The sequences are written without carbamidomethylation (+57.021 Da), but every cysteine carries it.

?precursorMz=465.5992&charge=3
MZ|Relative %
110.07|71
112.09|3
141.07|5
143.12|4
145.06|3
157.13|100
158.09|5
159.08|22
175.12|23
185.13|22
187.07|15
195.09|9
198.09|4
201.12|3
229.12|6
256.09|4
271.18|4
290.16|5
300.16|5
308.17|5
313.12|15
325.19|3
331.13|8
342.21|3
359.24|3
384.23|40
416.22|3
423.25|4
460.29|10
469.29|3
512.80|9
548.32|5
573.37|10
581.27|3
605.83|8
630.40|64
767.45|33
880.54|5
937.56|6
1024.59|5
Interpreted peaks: 175.12 y1 +R, 359.24 y3 +AL, 460.29 y4 +T, 573.37 y5 +L, 630.40 y6 +G, 767.45 y7 +H, 384.23 y7++, 880.54 y8 +L, 937.56 y9 +G, 469.29 y9++, 1024.59 y10 +S, 512.80 y10++, 548.32 y11++ +A, 605.83 y12++ +D, 185.13 b2 +AL, 300.16 b3 +D, 158.09 y1-NH3, 271.18 y2-NH3, 342.21 y3-NH3, 157.13 a2, 141.07 internal AS-H2O, 145.06 internal SG, 159.08 internal AS, 187.07 internal DA, 195.09 internal HG, 201.12 internal LD-CO, 229.12 internal LD, 308.17 internal GLH, 331.13 internal DASG, 110.07 imm. H, 112.09 imm. R-NH3
Peptide: ALDASGLHGLTALR - 99%
Elemental formula: C60H103N19O19
Mass error: +5.7 ppm
Backbone bonds with an ion: 11 of 13
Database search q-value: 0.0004
From protein: Leucine rich alpha-2-glycoprotein 1 (LRG1, A0A9L0T558)
Measured neutral mass: 1393.776 Da
Order not shown by the fragments: A1-L2, A12-L13

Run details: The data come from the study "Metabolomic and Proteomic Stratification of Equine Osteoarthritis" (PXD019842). Source organism: Equus caballus. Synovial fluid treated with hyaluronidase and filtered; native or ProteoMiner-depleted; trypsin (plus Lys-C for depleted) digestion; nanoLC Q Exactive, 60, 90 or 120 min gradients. Recorded for this sample: material: synovial fluid; extract: native (no depletion). Protein digestion was performed with trypsin. MS/MS acquired on Q Exactive.